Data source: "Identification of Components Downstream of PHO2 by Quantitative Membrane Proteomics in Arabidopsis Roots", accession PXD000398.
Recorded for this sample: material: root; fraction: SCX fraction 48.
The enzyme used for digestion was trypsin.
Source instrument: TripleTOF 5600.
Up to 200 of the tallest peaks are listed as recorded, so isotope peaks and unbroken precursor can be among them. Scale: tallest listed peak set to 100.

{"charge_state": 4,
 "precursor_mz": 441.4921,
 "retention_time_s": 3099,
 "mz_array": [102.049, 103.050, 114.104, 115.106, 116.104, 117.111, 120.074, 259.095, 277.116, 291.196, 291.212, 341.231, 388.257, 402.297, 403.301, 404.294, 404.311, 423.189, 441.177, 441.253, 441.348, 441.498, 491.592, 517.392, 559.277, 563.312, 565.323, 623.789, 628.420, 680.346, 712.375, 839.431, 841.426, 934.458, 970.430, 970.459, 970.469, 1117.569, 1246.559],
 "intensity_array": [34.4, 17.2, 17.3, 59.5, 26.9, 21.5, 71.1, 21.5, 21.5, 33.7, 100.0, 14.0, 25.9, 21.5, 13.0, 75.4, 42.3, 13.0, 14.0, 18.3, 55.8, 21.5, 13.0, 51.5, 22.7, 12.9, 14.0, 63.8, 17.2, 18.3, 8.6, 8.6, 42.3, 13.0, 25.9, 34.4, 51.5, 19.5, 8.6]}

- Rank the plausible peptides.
  1. [iTRAQ4plex]-HSLTEEEFELLK[iTRAQ4plex] (prob. 0.99)

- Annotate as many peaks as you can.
  291.21 y1, 404.29 y2, 623.79 b9++, 115.11 tag reporter, 517.39 y3, 841.43 b6, 970.46 b7, 116.10 tag reporter, 559.28 b8++, 117.11 tag reporter, 259.10 internal EE, 114.10 tag reporter, 628.42 y4-H2O, 565.32 b4-H2O, 712.38 b5, 1246.56 b9

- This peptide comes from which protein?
  UDP-rhamnose/UDP-galactose transporter 3 (URGT3, Q9FIH5), residues 321 to 332.

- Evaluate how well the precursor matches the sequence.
  Calculated m/z: 441.4921; error: 0.0 ppm.

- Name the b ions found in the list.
  b5, b6, b7, b8 and b9.